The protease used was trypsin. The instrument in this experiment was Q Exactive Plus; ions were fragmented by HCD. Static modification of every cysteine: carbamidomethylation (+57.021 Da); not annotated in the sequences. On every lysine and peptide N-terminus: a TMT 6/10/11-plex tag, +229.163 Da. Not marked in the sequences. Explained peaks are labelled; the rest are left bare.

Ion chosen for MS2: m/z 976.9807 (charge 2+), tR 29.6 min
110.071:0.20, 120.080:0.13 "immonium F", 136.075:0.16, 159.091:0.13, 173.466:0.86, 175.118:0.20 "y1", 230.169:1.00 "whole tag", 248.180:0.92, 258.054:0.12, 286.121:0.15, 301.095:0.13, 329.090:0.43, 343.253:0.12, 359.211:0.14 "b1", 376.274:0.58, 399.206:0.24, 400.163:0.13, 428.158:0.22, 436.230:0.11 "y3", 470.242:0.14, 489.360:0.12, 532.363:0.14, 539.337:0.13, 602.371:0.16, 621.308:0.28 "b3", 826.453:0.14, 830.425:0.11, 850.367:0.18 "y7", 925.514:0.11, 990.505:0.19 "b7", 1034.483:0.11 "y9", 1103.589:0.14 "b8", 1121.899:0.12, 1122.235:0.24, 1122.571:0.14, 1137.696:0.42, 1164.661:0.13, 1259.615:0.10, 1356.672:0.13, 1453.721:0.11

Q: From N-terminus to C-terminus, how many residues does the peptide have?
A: 15 residues in total.

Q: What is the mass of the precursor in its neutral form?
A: 1951.947 Da, the result of (m/z minus 1.00728) times 2.

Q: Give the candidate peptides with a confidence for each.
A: EFDLANALPSDDNFR, firm